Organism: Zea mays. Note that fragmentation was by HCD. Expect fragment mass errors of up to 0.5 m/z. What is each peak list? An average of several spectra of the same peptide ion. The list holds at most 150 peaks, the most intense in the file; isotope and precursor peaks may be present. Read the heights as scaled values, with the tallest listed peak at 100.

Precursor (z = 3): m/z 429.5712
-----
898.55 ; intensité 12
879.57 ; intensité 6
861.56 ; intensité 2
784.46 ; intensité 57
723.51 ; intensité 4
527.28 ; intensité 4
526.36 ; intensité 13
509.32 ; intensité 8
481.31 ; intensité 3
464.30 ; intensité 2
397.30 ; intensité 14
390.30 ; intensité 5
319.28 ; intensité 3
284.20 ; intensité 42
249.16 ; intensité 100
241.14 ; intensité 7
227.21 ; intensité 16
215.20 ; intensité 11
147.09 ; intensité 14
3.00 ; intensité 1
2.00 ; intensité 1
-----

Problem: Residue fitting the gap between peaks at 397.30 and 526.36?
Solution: Here the gap is 129.06, a match for glutamate (E) with its residue mass of 129.04.

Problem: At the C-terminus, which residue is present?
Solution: Lysine, written K.

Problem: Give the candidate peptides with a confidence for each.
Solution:
#1 LLYLEEELHK	99%

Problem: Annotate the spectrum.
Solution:
ion	m/z
y1	147.09
y2	284.20
y3	397.30
y4	526.36
y6	784.46
b2	227.21
b3	390.30
y4-NH3	509.32
y5-H2O++	319.28
y7-H2O	879.57
y4 iso1	527.28

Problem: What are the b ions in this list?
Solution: b2 and b3.

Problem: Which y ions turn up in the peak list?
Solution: y1, y2, y3, y4 and y6.

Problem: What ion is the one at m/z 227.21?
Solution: m/z 227.21 is labelled b2, which refers to the first 2 residues (LL), charge 1+.